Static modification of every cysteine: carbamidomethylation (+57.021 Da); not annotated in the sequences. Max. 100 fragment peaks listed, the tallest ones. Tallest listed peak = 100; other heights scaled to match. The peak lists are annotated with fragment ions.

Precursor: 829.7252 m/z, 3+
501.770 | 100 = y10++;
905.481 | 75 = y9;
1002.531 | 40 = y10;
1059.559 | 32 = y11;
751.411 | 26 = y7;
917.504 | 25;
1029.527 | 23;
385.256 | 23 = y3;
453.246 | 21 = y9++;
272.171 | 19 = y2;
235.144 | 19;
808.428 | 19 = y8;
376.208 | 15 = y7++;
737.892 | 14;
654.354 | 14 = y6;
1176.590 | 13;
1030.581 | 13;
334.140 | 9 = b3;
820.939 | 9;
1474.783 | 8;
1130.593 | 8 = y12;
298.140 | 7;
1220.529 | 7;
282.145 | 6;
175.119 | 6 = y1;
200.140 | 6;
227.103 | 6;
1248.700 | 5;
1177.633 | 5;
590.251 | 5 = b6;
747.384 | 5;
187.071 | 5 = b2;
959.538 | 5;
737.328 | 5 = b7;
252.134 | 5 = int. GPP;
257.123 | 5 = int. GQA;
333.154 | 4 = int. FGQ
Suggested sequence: DAFGQAFGETFGEAGPPGPPGDIPR
Reliability: near certain
PTMs: none | Matched intensity: 71% | Organism: Amycolatopsis mediterranei | Residues the ladder does not order: D1-A2, G4-A6, G8-E13, P20-D22
Looks chimeric with: NAPEAFLGLLSGANTGK (2+), giving 917.504 (y10); 1030.581 (y11); 1248.700 (y13); 1474.783 (y15)

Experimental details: Sample origin: Amycolatopsis mediterranei S699. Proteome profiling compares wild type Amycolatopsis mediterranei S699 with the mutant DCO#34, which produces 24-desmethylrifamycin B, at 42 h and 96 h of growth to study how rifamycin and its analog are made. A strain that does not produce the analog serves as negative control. The sample: material: cells. Digestion was done with trypsin. Acquired on Q Exactive.